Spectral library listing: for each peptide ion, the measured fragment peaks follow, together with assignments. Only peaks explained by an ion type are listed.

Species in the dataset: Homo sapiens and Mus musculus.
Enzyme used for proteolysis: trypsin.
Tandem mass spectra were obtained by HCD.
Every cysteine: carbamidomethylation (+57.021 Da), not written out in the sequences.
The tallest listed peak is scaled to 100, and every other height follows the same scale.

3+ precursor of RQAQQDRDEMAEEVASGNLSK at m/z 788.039
129.102 25 y(1)-H2O
130.086 7 y(1)-NH3
147.113 19 y(1)
159.076 8 AS internal
234.144 33 y(2)
244.094 8 QD internal
499.739 11 b(8)(2+)
676.357 6 y(7)
710.329 15 b(6)-NH3
729.823 11 b(12)(2+)
782.033 22 parent-H2O(3+)
782.364 53 parent-NH3(3+)
794.349 41 b(13)(2+)
843.884 32 b(14)(2+)
879.401 29 b(15)(2+)
922.909 14 b(16)(2+)
951.427 33 b(17)(2+)
1008.445 100 b(18)(2+)
1064.989 27 b(19)(2+)
1094.999 7 y(20)-NH3(2+)
1108.504 28 b(20)(2+)
1311.606 7 b(11)-H2O
Estimated confidence: firm